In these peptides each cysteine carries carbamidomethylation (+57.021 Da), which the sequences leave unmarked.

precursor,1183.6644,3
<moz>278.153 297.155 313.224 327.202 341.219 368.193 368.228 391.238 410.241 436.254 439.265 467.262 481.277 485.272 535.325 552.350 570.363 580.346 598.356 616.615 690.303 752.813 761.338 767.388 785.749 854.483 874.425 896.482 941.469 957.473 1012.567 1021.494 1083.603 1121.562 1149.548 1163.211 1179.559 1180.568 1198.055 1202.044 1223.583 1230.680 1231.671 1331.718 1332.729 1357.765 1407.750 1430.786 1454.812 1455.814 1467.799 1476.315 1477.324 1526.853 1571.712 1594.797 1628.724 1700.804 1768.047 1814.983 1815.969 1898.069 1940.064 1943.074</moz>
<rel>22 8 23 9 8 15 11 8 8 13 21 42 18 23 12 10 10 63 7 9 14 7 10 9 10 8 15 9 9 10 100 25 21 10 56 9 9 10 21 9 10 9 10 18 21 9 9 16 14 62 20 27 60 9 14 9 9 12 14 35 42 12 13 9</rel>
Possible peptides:
1. IGGIGTVPVGR[Deamidated]VETGVLKPGMVVTFAPPQLTTEVK (0.85)
Mods: citrullination on R11 | Chemical formula: C161H270N40O47S | Theoretical neutral mass: 3547.9688 Da | Precursor mass error: +0.7 ppm | Cleavages seen: 9 of 34
Ions assigned: 1012.567: y9+, 1083.603: y10+, 1230.680: y11+, 1331.718: y12+, 1430.786: y13+, 1814.983: y17+, 1943.074: y18+, 1476.315: y28++, 341.219: b4+, 598.356: b7+, 1467.799: y28-NH3++, 481.277: b6-H2O+, 580.346: b7-H2O+, 1357.765: b28-NH3++, 313.224: a4+, 570.363: a7+, 436.254: PPQL internal, 1332.729: y12+ iso1

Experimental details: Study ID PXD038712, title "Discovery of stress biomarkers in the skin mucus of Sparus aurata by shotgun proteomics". Sample origin: Sparus aurata. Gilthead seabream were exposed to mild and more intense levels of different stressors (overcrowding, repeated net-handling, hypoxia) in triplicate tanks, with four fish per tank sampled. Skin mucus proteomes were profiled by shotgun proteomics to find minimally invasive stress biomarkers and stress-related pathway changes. enzyme=trypsin. Mass spectrometer used: Q Exactive.